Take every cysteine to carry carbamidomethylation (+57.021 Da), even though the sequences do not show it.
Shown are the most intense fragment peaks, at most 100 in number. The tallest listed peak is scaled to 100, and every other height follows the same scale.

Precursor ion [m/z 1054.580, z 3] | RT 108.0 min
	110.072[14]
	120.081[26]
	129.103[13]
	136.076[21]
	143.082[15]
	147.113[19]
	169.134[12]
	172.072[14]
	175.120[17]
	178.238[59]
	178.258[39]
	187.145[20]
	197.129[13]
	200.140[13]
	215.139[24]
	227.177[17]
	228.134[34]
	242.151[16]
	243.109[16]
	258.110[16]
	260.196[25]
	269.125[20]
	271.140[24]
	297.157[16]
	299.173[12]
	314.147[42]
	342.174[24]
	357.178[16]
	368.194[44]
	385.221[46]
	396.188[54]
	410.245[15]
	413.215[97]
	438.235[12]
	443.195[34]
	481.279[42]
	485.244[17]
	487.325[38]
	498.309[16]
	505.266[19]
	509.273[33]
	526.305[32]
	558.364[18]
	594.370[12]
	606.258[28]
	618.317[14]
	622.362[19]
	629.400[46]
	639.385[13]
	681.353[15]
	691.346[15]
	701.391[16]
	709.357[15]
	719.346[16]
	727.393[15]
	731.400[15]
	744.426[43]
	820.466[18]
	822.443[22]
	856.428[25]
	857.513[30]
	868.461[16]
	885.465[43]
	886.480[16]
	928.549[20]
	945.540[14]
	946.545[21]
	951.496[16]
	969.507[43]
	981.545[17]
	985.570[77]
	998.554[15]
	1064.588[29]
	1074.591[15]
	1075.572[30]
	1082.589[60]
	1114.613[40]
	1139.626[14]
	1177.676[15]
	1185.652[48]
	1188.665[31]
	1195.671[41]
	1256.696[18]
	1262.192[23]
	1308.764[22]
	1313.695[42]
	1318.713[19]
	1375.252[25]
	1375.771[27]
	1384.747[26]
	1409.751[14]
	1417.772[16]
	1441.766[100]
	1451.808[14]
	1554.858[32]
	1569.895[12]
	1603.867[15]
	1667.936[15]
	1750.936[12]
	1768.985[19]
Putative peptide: AAGNVILFIDELHTLIGAGAAEGAIDAANILK - secure, 99%
Intensity explained: 51% | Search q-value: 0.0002 | Measured neutral mass: 3160.718 Da | Residues whose order the peaks leave open: G3-N4, F8-D10, E11-L12, A18-A20
Annotation: 147.113 is y(1)+ +K | 260.196 is y(2)+ +L | 187.145 is y(3)++ +I | 487.325 is y(4)+ +N | 558.364 is y(5)+ +A | 629.400 is y(6)+ +A | 744.426 is y(7)+ +D | 857.513 is y(8)+ +I | 928.549 is y(9)+ +A | 985.570 is y(10)+ +G | 1114.613 is y(11)+ +E | 1185.652 is y(12)+ +A | 1384.747 is y(15)+ +AGA | 1441.766 is y(16)+ +G | 1554.858 is y(17)+ +I | 1667.936 is y(18)+ +L | 1768.985 is y(19)+ +T | 1074.591 is y(22)++ +ELH | 1318.713 is y(26)++ | 143.082 is b(2)+ +AA | 314.147 is b(4)+ +GN | 413.215 is b(5)+ +V | 526.305 is b(6)+ +I | 639.385 is b(7)+ +L | 1256.696 is b(12)+ | 129.103 is y(1)-H2O+ | 396.188 is b(5)-NH3+ | 509.273 is b(6)-NH3+ | 622.362 is b(7)-NH3+ | 385.221 is a(5)+ | 498.309 is a(6)+ | 172.072 is GN internal | 197.129 is TL-H2O internal | 200.140 is NI-CO internal | 215.139 is TL internal | 227.177 is IL internal | 228.134 is NI internal | 242.151 is IGA internal | 243.109 is AGN internal | 258.110 is AEG internal | 271.140 is GNV internal | 299.173 is ANI internal | 357.178 is GAID internal | 110.072 is H immonium | 120.081 is F immonium

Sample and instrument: The specimen is from Moorella thermoacetica ATCC 39073. Sample details: strain: ATCC 39073. The digest was prepared with trypsin. Fragmentation was carried out by HCD, with Orbitrap Fusion Lumos as the instrument.